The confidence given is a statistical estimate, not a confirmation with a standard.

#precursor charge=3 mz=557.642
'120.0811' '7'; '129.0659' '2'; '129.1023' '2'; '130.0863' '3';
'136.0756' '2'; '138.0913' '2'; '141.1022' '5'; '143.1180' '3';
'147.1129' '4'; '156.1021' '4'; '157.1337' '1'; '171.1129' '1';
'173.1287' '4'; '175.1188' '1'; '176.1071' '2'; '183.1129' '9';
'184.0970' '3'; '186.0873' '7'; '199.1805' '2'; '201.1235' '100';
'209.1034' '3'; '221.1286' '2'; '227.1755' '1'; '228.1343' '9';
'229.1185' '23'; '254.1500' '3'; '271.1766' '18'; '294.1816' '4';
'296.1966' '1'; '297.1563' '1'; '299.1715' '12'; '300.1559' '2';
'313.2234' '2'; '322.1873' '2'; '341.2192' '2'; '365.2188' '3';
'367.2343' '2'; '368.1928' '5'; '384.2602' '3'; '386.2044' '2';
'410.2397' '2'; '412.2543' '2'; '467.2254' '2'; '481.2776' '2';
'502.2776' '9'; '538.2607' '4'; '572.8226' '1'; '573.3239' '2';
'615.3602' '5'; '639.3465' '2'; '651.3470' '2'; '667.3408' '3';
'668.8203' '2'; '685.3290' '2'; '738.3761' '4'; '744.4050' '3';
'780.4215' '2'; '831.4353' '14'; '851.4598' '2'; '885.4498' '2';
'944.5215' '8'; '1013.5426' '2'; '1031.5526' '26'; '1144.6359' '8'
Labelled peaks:
147.1129: y1 +K
294.1816: y2 +F
365.2188: y3 +A
183.1129: y3++
502.2776: y4 +H
615.3602: y5 +L
744.4050: y6 +E
831.4353: y7 +S
944.5215: y8 +L
1031.5526: y9 +S
1144.6359: y10 +I
572.8226: y10++
229.1185: b2 +DL
300.1559: b3 +A
129.1023: y1-H2O
130.0863: y1-NH3
1013.5426: y9-H2O
201.1235: a2
129.0659: internal AG
143.1180: internal GL-CO
171.1129: internal GL
186.0873: internal AGG
199.1805: internal LI-CO
209.1034: internal HA
227.1755: internal LI
228.1343: internal GGL
299.1715: internal LAGG
322.1873: internal LHA
341.2192: internal GGLI
467.2254: internal SELH
120.0811: imm(F)
573.3239: y10++ 13C
Plausible peptides:
- DLAGGLISLSELHAFK (confidence 99%)
PTMs: none
Formula: C76H123N19O23
Calculated monoisotopic mass: 1669.9039 Da
Share of listed intensity explained: 75%
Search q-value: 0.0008
Protein match: Globin domain-containing protein (LOC127357144, A0A8P4KR17)
Location: 91-106
Taxon: Dicentrarchus labrax
Measured neutral mass: 1669.904 Da
Order taken from the database: D1-L2, G4-L6

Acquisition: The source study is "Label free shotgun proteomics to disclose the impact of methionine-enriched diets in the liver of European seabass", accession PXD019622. Sample: Dicentrarchus labrax. Enzymatic digestion was performed using trypsin. Instrument for these spectra: Q Exactive.